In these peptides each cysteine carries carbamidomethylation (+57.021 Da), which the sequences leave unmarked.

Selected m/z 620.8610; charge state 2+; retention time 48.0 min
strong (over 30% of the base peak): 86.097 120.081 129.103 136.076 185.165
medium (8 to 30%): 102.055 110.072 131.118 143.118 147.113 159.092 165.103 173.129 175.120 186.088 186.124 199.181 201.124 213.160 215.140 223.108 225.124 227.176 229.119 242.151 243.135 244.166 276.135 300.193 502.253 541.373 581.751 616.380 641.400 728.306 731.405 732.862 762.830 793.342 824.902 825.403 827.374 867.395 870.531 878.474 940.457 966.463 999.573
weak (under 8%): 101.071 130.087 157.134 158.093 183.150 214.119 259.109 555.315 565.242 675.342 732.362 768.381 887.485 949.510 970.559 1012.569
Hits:
1. IQETDLPIALK - 90%
Modified residues: none | Formula: C56H97N13O18 | Error: -0.0 ppm | Share of listed intensity explained: 27% | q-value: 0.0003 | Residues the ladder does not order: I1-Q2, T4-L6, P7-L10
Labelled peaks: imm L/I at 86.10, y1-H2O at 129.10, y9 at 999.57, b2 at 242.15, y1 at 147.11, y5 at 541.37, imm E at 102.06, b2-NH3 at 225.12, y8 at 870.53, y10-H2O 2+ at 555.32, imm Q at 101.07, y1-NH3 at 130.09

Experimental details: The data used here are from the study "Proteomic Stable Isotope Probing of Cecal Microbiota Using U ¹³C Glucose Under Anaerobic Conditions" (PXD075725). Sample conditions: organism: mouse cecal microbiota; treatment: 100% U-13C glucose labelling; medium: deoxygenated M9 medium with 0.3 g/L sodium thioglycolate; setting: anaerobic incubation. The protein sample was treated with trypsin for digestion. For these measurements the instrument was Orbitrap Fusion Lumos and fragmentation was done by HCD.